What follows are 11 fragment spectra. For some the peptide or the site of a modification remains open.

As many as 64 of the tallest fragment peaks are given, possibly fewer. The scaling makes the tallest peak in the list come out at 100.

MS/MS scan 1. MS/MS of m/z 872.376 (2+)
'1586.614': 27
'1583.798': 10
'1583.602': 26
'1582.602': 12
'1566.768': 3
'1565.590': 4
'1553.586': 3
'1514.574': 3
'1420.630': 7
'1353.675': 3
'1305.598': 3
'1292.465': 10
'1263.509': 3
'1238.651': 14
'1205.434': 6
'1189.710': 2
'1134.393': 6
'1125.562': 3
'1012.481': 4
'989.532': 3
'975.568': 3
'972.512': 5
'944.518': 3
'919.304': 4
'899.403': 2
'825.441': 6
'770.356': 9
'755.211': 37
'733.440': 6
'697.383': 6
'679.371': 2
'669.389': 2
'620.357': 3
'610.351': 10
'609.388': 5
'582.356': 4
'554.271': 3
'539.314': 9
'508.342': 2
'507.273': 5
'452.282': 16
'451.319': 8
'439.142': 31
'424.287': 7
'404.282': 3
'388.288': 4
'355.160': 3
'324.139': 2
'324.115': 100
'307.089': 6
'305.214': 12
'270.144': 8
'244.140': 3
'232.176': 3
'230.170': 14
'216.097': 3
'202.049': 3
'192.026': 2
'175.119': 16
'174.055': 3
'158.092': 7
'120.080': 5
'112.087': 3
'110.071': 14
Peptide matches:
1. [+304.2071]-FSASQFW[+31.9898]DDC[+45.9877]R	40%
Interpreted peaks:
  112.087 imm(R-NH3)
  120.080 imm(F)
  158.092 y_1-NH3
  175.119 y_1
  216.097 int(SQ)
  305.214 cleaved tag
  307.089 y_2-NH3
  324.115 y_2
  424.287 a_1
  439.142 y_3
  452.282 b_1
  539.314 b_2
  582.356 a_3
  610.351 b_3
  669.389 a_4
  679.371 b_4-H2O
  697.383 b_4
  755.211 y_5-NH3
  825.441 b_5
  919.304 y_6
  944.518 a_6
  972.512 b_6
  1134.393 y_8
  1205.434 y_9
  1292.465 y_10
  1305.598 b_8
  1420.630 b_9

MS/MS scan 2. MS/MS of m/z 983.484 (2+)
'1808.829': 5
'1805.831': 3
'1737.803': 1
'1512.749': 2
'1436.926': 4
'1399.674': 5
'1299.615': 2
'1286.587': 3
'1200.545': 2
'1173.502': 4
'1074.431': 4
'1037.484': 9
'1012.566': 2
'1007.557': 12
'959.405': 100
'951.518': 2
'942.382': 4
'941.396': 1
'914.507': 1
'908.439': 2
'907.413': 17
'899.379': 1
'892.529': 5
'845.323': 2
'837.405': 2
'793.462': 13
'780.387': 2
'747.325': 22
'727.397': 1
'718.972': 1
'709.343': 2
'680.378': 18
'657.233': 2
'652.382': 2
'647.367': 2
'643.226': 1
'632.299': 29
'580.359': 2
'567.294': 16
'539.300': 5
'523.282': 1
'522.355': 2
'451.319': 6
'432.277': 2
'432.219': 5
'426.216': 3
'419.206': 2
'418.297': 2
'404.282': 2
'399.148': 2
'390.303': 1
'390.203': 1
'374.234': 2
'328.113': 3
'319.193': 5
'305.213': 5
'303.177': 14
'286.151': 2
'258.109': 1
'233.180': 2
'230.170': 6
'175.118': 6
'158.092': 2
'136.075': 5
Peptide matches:
1. [+304.2071]-C[+45.9877]ILLVDPDDAEEQR	90%
Interpreted peaks:
  158.092 y_1-NH3
  175.118 y_1
  258.109 int(EQ)
  286.151 y_2-NH3
  303.177 y_2
  305.213 cleaved tag
  328.113 int(DPD)
  399.148 int(PDDA)
  426.216 a_1
  432.219 y_3
  539.300 a_2
  567.294 b_2
  632.299 y_5
  652.382 a_3
  657.233 int(PDDAEE)
  680.378 b_3
  747.325 y_6
  793.462 b_4
  845.323 y_7-NH3
  892.529 b_5
  941.396 y_8-H2O
  942.382 y_8-NH3
  959.405 y_8
  1007.557 b_6
  1074.431 y_9
  1173.502 y_10
  1286.587 y_11
  1399.674 y_12
  1512.749 y_13

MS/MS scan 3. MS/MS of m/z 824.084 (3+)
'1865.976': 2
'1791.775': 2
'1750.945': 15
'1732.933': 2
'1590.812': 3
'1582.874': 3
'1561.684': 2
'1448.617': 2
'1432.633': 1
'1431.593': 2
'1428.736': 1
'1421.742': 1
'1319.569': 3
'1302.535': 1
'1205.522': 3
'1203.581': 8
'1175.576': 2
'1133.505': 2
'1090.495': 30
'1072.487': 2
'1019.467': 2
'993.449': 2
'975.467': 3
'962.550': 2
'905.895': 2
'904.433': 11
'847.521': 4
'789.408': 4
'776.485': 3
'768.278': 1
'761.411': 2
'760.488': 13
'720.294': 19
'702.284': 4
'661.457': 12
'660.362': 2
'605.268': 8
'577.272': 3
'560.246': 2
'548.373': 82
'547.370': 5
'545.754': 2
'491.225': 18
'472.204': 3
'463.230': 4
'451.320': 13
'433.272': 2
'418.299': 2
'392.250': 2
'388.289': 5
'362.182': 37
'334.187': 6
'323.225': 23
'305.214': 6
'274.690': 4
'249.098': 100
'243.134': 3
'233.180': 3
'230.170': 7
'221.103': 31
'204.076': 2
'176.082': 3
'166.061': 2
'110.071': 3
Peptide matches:
1. (+304.21)-QHLEN(-17.03)DPGSNEDADIPK(+304.21)	20%
2. (+304.21)-QHLENDPGSN(-17.03)EDADIPK(+304.21)	15%
The doubt is over which residue is modified.
Interpreted peaks, assuming the first:
  110.071 imm(H)
  274.690 y_2 2+
  305.214 cleaved tag
  433.272 b_1
  451.320 y_1
  548.373 y_2
  661.457 y_3
  776.485 y_4
  847.521 y_5
  962.550 y_6
  1428.736 y_11-H2O
  1791.775 b_14-H2O

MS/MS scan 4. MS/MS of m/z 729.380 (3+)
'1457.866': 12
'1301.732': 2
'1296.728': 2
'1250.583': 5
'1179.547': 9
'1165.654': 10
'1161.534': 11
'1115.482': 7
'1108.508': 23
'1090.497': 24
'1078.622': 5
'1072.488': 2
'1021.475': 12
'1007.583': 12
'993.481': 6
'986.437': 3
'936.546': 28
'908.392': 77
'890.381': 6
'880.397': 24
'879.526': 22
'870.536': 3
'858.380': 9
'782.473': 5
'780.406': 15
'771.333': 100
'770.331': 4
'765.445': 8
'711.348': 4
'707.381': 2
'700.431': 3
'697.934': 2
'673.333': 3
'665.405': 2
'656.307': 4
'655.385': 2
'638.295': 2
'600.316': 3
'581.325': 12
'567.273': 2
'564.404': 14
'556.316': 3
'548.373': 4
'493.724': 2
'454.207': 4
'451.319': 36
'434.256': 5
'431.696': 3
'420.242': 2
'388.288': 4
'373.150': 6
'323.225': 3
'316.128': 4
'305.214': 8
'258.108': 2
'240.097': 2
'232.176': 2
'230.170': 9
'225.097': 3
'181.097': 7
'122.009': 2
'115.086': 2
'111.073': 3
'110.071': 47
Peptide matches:
1. [+304.2071]-C[+45.9877]TTDHISAAGPW[+31.9898]LK[+304.2071]	40%
Interpreted peaks:
  110.071 imm(H)
  111.073 imm(H) isotope
  305.214 cleaved tag
  316.128 int(PW[+31.9898])
  373.150 int(GPW[+31.9898])
  451.319 y_1
  454.207 b_1
  564.404 y_2
  638.295 b_3-H2O
  656.307 b_3
  765.445 y_3-NH3
  771.333 b_4
  782.473 y_3
  879.526 y_4
  880.397 a_5
  890.381 b_5-H2O
  908.392 b_5
  936.546 y_5
  993.481 a_6
  1007.583 y_6
  1021.475 b_6
  1078.622 y_7
  1090.497 b_7-H2O
  1108.508 b_7
  1161.534 b_8-H2O
  1165.654 y_8
  1179.547 b_8
  1250.583 b_9

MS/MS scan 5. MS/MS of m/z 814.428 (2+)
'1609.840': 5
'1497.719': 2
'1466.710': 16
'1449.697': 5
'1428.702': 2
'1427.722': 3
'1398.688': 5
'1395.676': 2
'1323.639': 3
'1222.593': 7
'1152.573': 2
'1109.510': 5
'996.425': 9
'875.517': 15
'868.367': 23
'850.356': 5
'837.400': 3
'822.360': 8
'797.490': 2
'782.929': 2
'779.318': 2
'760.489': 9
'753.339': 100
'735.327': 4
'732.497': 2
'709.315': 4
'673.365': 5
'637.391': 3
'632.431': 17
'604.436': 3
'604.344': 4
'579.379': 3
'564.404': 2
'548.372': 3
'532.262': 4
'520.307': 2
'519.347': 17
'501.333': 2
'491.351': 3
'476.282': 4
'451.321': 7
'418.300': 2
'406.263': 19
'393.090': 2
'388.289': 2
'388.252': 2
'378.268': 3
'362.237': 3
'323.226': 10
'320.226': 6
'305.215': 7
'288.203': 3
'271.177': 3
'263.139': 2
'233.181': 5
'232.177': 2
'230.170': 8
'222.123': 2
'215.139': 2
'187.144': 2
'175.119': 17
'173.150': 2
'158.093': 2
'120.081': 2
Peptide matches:
1. [+304.2071]-TLIQN[+0.9840]C[+45.9877]GASTIR	90%
Interpreted peaks:
  158.093 y_1-NH3
  175.119 y_1
  187.144 int(TI-CO)
  215.139 int(TI)
  271.177 y_2-NH3
  288.203 y_2
  305.215 cleaved tag
  378.268 a_1
  393.090 int(QN[+0.9840]C[+45.9877])
  406.263 b_1
  476.282 y_4
  491.351 a_2
  501.333 b_2-H2O
  519.347 b_2
  604.344 y_6
  604.436 a_3
  632.431 b_3
  732.497 a_4
  735.327 y_7-H2O
  753.339 y_7
  760.489 b_4
  850.356 y_8-H2O
  868.367 y_8
  875.517 b_5
  996.425 y_9
  1109.510 y_10
  1152.573 b_8
  1222.593 y_11

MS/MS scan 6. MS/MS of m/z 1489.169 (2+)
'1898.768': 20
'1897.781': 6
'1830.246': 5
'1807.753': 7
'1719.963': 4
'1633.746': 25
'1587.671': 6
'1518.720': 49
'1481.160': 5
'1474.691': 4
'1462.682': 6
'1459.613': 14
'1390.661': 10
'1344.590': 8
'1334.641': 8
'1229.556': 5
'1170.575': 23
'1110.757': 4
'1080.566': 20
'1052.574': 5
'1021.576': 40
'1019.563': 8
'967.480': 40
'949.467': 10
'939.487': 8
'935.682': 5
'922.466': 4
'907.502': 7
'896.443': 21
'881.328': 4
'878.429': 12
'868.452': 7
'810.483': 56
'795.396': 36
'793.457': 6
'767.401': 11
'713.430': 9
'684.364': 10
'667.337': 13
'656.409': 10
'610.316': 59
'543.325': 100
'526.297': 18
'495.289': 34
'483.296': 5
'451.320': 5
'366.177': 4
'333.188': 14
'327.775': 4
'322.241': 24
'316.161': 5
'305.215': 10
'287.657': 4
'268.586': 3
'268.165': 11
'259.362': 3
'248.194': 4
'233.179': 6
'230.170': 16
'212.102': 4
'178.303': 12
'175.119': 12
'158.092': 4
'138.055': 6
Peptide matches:
1. [+304.2071]-W[+3.9949]DGQTAIC[+45.9877]DDGAGYC[+45.9877]PNPGIPIGTR	40%
Interpreted peaks:
  158.092 y_1-NH3
  175.119 y_1
  212.102 int(PN)
  268.165 int(PGI)
  305.215 cleaved tag
  316.161 y_3-NH3
  333.188 y_3
  366.177 int(PNPG)
  495.289 b_1
  526.297 y_5-NH3
  543.325 y_5
  610.316 b_2
  656.409 y_6
  667.337 b_3
  713.430 y_7
  767.401 a_4
  793.457 y_8-NH3
  795.396 b_4
  810.483 y_8
  868.452 a_5
  878.429 b_5-H2O
  896.443 b_5
  907.502 y_9-NH3
  939.487 a_6
  949.467 b_6-H2O
  967.480 b_6
  1021.576 y_10
  1052.574 a_7
  1080.566 b_7
  1170.575 y_11
  1229.556 b_8
  1344.590 b_9
  1390.661 y_13
  1459.613 b_10
  1518.720 y_15
  1587.671 b_12
  1633.746 y_16
  1807.753 b_14
  1897.781 y_18

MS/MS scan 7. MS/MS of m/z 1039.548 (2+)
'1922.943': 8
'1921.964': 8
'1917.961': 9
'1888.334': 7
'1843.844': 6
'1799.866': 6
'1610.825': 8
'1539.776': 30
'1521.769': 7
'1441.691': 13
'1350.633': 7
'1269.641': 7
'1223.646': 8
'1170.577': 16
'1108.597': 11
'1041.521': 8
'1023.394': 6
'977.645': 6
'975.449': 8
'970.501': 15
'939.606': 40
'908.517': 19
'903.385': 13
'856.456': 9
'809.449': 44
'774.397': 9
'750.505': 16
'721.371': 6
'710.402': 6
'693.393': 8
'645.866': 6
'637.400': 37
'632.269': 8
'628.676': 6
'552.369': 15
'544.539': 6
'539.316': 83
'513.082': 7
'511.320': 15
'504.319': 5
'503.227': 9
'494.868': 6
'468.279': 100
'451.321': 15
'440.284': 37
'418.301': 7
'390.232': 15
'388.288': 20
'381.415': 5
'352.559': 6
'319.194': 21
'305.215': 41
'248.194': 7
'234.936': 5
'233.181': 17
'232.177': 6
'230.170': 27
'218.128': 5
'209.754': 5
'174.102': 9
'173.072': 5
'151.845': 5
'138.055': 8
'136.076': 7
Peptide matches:
1. (+304.21)-YAPGYNAEVGDK(+304.21)W	99%
PTMs: a TMTpro tag on the N-terminus and a TMTpro tag on K12
Chemical formula: C84[13C]14H142N18[15N]4O27
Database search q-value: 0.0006
Interpreted peaks:
  136.076 imm(Y)
  305.215 cleaved tag
  440.284 a_1
  468.279 b_1
  503.227 int(PGYNA)
  511.320 a_2
  539.316 b_2
  632.269 int(PGYNAE)
  637.400 y_2
  693.393 b_4
  809.449 y_4
  856.456 b_5
  908.517 y_5
  970.501 b_6
  1041.521 b_7
  1108.597 y_7
  1170.577 b_8
  1269.641 b_9
  1441.691 b_11
  1521.769 y_11-H2O
  1539.776 y_11
  1610.825 y_12

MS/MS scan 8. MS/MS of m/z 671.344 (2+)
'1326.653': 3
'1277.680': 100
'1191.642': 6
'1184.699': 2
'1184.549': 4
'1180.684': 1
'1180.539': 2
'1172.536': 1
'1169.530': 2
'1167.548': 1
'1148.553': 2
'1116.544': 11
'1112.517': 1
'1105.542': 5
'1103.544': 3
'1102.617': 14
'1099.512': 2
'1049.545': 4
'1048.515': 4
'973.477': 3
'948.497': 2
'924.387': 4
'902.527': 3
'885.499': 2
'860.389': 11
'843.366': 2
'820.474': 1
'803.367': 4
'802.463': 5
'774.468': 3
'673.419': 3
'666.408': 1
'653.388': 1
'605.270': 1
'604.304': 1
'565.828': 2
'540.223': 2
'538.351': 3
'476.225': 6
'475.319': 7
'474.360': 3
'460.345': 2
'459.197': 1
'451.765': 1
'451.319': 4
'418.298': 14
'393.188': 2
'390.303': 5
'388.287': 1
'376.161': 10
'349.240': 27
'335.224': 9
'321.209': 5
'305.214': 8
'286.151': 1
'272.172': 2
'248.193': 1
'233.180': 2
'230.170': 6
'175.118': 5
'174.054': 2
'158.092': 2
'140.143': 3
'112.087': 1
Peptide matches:
1. (+304.21)-LGPTEM(+15.99)W(+31.99)R	90%
PTMs: a TMTpro tag on the N-terminus, oxidation on M6 and dioxidation on W7
Chemical formula: C52[13C]7H93N13[15N]2O18S
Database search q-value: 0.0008
Interpreted peaks:
  112.087 imm(R-NH3)
  158.092 y_1-NH3
  175.118 y_1
  305.214 cleaved tag
  376.161 y_2-NH3
  390.303 a_1
  393.188 y_2
  418.298 b_1
  475.319 b_2
  476.225 y_3-CH4SO
  540.223 y_3
  605.270 y_4-CH4SO
  673.419 b_4
  774.468 a_5
  802.463 b_5
  803.367 y_6-CH4SO
  860.389 y_7-CH4SO
  885.499 b_6-CH4SO
  924.387 y_7

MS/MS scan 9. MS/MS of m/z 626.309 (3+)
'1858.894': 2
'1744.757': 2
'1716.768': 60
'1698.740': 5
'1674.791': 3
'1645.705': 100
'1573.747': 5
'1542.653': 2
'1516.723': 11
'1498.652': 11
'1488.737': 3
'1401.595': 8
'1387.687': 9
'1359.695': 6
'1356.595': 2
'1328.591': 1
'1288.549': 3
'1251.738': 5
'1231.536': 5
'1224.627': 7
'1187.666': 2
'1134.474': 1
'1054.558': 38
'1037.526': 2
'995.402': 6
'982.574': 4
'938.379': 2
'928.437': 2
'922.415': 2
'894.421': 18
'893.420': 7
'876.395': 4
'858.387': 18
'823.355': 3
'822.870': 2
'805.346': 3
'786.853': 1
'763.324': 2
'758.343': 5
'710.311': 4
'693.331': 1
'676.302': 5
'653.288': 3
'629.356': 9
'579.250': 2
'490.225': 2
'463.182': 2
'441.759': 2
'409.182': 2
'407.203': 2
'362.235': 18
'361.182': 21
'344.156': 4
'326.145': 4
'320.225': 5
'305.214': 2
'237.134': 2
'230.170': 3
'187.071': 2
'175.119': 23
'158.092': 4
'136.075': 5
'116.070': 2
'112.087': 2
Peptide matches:
1. (+304.21)-GPP(+15.99)GPRGDP(+15.99)GYEGER	75%
Interpreted peaks:
  112.087 imm(R-NH3)
  136.075 imm(Y)
  158.092 y_1-NH3
  175.119 y_1
  187.071 int(EG)
  305.214 cleaved tag
  344.156 y_3-NH3
  361.182 y_3
  362.235 b_1
  441.759 b_6 2+
  463.182 int(P(+15.99)GYE)
  490.225 y_4
  629.356 b_4
  653.288 y_5
  710.311 y_6
  758.343 y_14 2+
  805.346 y_7-H2O
  823.355 y_7
  938.379 y_8
  995.402 y_9
  1037.526 b_8-NH3
  1054.558 b_8
  1134.474 y_10-NH3
  1224.627 b_10
  1231.536 y_11-NH3
  1288.549 y_12-NH3
  1359.695 a_11
  1387.687 b_11
  1401.595 y_13-NH3
  1488.737 a_12
  1498.652 y_14-NH3
  1516.723 b_12
  1573.747 b_13

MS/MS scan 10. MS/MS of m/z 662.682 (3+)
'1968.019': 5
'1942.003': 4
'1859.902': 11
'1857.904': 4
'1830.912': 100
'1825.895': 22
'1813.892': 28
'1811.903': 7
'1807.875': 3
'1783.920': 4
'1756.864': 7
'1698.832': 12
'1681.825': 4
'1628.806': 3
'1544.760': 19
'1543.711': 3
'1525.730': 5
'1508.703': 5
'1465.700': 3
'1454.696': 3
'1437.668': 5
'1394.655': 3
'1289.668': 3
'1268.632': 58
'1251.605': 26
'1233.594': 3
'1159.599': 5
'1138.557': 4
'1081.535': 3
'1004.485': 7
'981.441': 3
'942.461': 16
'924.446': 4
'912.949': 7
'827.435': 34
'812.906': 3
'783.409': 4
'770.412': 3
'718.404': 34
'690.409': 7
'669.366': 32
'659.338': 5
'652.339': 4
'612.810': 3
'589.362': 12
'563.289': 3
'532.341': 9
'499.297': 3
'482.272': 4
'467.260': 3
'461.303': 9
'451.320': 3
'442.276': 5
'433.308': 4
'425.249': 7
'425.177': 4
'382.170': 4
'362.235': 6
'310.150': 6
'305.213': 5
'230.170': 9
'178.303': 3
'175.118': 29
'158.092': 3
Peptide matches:
1. (+304.21)-GVAGEP(+15.99)GRDGTP(+15.99)GGPGIR	75%
Interpreted peaks:
  158.092 y_1-NH3
  175.118 y_1
  305.213 cleaved tag
  362.235 b_1
  382.170 int(P(+15.99)GGPG)
  425.249 y_4-NH3
  433.308 a_2
  442.276 y_4
  461.303 b_2
  482.272 y_5-NH3
  499.297 y_5
  532.341 b_3
  589.362 b_4
  652.339 y_7-NH3
  659.338 b_11 2+
  669.366 y_7
  690.409 a_5
  718.404 b_5
  770.412 y_8
  812.906 y_17 2+
  827.435 y_9
  924.446 y_10-H2O
  942.461 y_10
  1081.535 y_11-NH3
  1138.557 y_12-NH3
  1159.599 b_9
  1251.605 y_13-NH3
  1268.632 y_13
  1437.668 y_15-NH3
  1454.696 y_15
  1508.703 y_16-NH3
  1525.730 y_16
  1544.760 b_14
  1698.832 b_16
  1783.920 a_17
  1811.903 b_17

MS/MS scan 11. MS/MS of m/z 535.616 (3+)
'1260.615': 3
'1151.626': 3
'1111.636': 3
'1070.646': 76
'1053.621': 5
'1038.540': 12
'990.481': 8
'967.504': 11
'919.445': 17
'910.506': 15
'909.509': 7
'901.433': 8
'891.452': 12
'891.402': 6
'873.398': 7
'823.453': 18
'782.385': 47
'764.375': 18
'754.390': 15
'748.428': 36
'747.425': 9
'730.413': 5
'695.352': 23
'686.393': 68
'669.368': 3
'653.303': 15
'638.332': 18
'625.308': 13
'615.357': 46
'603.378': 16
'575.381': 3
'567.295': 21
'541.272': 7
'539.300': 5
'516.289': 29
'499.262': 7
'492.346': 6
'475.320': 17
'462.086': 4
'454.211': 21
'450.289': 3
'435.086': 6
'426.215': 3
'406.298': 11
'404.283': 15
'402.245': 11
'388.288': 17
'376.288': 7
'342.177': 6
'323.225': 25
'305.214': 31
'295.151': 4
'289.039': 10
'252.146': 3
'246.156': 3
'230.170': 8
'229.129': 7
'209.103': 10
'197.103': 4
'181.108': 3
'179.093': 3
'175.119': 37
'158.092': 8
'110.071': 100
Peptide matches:
1. [+304.2071]-C[+45.9877]IAGSHAVNGVAR	90%
Interpreted peaks:
  110.071 imm(H)
  158.092 y_1-NH3
  175.119 y_1
  181.108 int(HA-CO)
  209.103 int(HA)
  229.129 y_2-NH3
  246.156 y_2
  305.214 cleaved tag
  342.177 int(AVNG)
  402.245 y_4
  426.215 a_1
  454.211 b_1
  499.262 y_5-NH3
  516.289 y_5
  539.300 a_2
  567.295 b_2
  615.357 y_6
  638.332 b_3
  669.368 y_7-NH3
  686.393 y_7
  695.352 b_4
  754.390 a_5
  764.375 b_5-H2O
  782.385 b_5
  823.453 y_8
  891.452 a_6
  901.433 b_6-H2O
  919.445 b_6
  967.504 y_10
  990.481 b_7
  1038.540 y_11
  1151.626 y_12
  1260.615 b_10

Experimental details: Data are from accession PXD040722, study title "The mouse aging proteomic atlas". The specimen is from Mus musculus. Tissue pulverised in liquid nitrogen; whole-tissue lysate in Laemmli buffer or low-soluble fraction after SDS/water washes; S-Trap trypsin digestion, TMT16plex labelling, high-pH RP fractionation; nano-LC C18 on Orbitrap Fusion Lumos, positive DDA. The peptides result from digestion with trypsin. Tandem mass spectra were obtained on Orbitrap Fusion Lumos.